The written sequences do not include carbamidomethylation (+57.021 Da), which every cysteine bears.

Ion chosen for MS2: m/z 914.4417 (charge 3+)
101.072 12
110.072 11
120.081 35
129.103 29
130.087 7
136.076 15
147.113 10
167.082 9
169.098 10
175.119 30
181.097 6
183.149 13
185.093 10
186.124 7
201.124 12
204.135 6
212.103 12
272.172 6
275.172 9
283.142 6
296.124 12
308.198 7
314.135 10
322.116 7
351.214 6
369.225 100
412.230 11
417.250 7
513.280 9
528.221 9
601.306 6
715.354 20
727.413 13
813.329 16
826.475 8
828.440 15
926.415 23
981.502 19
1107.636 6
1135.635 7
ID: RVS[+79.9663]FAGDLPPLPSEVDPSDVVDPPR [probable, 90%]
Chemical formula: C118H186N31O42P | Precursor mass error: -2.8 ppm | Bonds covered: 6 of 24 | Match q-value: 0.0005 | From protein: TBC domain-containing protein (NCU10309, A7UW34) | Protein positions: 166-190 | Organism: Neurospora crassa
Peak labels:
120.081  b2-NH3^2+
167.082  internal-PS-H2O
175.119  y1
185.093  internal-PS
272.172  y2
296.124  internal-PSE-H2O
308.198  internal-LPP
314.135  internal-PSE
351.214  y3-H2O
369.225  y3
715.354  b7-H3PO4
813.329  b7
828.440  b8-H3PO4
926.415  b8
981.502  y9
1135.635  b11-H3PO4

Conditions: Taxonomy: Neurospora crassa. Conditions of this sample: strain: FGSC 2489; genotype: wild type; medium: Vogel's salts, pre-grown on 2% sucrose; treatment: D-xylose; dose: 2 mM; time: 2 minute; extract: IMAC phosphopeptide enrichment. Proteolysis: trypsin. Measured on Q Exactive.